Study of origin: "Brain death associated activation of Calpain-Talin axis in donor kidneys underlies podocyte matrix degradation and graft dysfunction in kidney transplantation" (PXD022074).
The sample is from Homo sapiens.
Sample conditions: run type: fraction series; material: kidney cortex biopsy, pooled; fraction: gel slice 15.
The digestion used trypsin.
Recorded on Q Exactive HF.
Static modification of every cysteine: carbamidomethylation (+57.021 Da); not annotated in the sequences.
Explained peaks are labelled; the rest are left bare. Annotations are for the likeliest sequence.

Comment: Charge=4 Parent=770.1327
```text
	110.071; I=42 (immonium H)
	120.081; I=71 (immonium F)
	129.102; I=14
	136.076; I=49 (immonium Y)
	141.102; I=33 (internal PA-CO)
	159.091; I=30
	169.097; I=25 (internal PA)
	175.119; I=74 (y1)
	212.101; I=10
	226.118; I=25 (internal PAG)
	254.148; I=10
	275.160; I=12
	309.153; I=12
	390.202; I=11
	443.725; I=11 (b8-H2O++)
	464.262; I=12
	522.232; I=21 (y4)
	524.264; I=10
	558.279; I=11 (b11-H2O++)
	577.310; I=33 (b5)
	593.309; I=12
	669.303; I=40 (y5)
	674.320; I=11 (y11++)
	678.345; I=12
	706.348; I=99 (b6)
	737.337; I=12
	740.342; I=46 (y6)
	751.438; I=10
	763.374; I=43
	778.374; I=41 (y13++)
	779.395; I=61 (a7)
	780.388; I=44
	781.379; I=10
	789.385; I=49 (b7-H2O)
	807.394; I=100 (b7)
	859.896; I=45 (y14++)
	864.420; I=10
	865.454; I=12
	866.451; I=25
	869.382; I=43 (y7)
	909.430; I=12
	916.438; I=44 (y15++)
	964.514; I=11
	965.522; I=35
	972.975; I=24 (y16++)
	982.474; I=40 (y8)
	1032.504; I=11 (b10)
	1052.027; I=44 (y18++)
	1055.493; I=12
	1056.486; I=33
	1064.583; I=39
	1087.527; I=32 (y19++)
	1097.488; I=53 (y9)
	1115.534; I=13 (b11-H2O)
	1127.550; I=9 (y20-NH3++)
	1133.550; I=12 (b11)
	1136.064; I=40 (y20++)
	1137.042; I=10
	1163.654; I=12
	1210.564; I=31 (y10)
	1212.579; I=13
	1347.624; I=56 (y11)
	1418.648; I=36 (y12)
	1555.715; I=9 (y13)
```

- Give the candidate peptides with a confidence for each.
  1. SRGIYETPAGTILYHAHLDIEAFTMDR (high, 99%)

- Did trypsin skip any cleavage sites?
  1 in total, after R2.

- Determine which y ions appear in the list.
  y1, y4, y5, y6, y7, y8, y9, y10, y11, y12, y13, y14, y15, y16, y18, y19 and y20.

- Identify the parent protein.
  Argininosuccinate synthase (ASS1, P00966), residues 278 to 304.